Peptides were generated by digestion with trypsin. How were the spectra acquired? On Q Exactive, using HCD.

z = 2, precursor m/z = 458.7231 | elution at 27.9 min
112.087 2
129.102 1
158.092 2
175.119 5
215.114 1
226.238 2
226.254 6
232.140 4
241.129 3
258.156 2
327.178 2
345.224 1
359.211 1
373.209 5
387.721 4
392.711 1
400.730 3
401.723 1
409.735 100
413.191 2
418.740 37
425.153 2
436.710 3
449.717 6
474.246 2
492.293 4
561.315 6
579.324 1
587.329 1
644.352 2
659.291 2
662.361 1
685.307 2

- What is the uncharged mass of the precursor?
  The value is 915.432 Da, the product of (m/z − 1.00728) and 2.

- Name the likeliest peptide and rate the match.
  TRS[Phospho]FLGR (very high, 99%)

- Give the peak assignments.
  112.087 (immonium R-17), 158.092 (y(1)-17), 175.119 (y(1)), 215.114 (y(2)-17), 232.140 (y(2)), 241.129 (b(2)-17), 258.156 (b(2)), 327.178 (b(3)-98), 345.224 (y(3)), 359.211 (y(6)-98^2+), 409.735 (precursor-98^2+), 425.153 (b(3)), 449.717 (precursor-18^2+), 474.246 (b(4)-98), 492.293 (y(4)), 561.315 (y(5)-98), 587.329 (b(5)-98), 644.352 (b(6)-98), 659.291 (y(5)), 685.307 (b(5))